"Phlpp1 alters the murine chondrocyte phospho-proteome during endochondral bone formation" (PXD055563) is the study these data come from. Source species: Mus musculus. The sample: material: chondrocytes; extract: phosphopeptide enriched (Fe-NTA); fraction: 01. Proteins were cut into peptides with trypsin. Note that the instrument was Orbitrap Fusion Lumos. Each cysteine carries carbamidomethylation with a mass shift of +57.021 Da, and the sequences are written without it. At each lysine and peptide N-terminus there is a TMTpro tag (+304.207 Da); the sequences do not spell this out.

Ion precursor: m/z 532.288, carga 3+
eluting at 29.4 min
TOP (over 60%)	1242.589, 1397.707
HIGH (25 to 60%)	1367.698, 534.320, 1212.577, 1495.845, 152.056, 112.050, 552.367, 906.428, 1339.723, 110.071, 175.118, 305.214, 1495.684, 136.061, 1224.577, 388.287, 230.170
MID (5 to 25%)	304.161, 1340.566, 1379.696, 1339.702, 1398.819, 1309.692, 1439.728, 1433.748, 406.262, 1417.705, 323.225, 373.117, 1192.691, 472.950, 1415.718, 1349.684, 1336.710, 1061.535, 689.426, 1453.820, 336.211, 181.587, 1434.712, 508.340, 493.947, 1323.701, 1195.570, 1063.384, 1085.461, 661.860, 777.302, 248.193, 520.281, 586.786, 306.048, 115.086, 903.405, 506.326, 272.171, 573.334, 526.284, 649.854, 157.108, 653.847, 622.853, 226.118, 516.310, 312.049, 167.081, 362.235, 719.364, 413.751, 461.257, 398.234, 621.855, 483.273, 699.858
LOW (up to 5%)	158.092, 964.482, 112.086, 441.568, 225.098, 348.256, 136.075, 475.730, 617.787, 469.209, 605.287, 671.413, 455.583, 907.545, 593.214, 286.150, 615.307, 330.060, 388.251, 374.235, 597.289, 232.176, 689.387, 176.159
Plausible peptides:
#1 TQPCDHTK	0.99
Modifications: only the fixed ones
Calculated mass: 1593.8430 Da
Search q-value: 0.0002
Organism: Mus musculus
Observed mass: 1593.842 Da
Residues whose order the peaks leave open: C4-D5, T7-K8
Peaks accounted for:
534.320,b2
552.367,y2
906.428,b5
110.071,immonium H
305.214,intact tag
406.262,b1
1061.535,y6
689.426,y3
336.211,y3-H2O++
586.786,y7-NH3++
506.326,a2
526.284,prec-H2O+++
516.310,b2-H2O
964.482,y5
671.413,y3-H2O